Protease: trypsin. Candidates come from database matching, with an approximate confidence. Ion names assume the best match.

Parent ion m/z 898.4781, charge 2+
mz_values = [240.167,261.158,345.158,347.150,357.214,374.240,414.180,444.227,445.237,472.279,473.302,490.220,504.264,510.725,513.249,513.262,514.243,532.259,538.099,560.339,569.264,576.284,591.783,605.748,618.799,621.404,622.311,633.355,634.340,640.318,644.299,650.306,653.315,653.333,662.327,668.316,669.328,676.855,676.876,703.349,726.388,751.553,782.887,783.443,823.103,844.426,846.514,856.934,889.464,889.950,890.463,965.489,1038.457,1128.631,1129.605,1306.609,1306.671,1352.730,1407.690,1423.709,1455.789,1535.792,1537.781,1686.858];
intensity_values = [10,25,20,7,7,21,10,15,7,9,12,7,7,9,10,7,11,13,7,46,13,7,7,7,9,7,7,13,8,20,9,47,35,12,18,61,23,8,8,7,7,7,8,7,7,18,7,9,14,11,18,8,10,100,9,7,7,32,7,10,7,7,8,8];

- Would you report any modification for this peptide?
  The answer is yes: carbamidomethylation on C1.

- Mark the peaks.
  * 261.158 = y2 +NK
* 374.240 = y3 +L
* 473.302 = y4 +V
* 560.339 = y5 +S
* 1128.631 = y11
* 633.355 = y12^2+ +H
* 1352.730 = y13 +S
* 676.855 = y13^2+
* 726.388 = y14^2+ +V
* 345.158 = b3 +C[Carbamidomethyl]AI
* 444.227 = b4 +V
* 668.316 = b6 +SH
* 1038.457 = b10
* 569.264 = b11^2+ +V
* 618.799 = b12^2+ +V
* 662.327 = b13^2+ +S
* 1535.792 = b15 +VL
* 357.214 = y3-NH3
* 513.249 = b5-H2O
* 650.306 = b6-H2O
* 510.725 = b10-H2O^2+
* 653.315 = b13-H2O^2+
* 640.318 = a6
* 889.464 = precursor-H2O^2+
* 889.950 = precursor-NH3^2+

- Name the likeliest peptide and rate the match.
  C[Carbamidomethyl]AIVSHPADSVVSVLNK (99%)

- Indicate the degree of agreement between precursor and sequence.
  By calculation the m/z is 898.4722, which means an error of +6.6 ppm.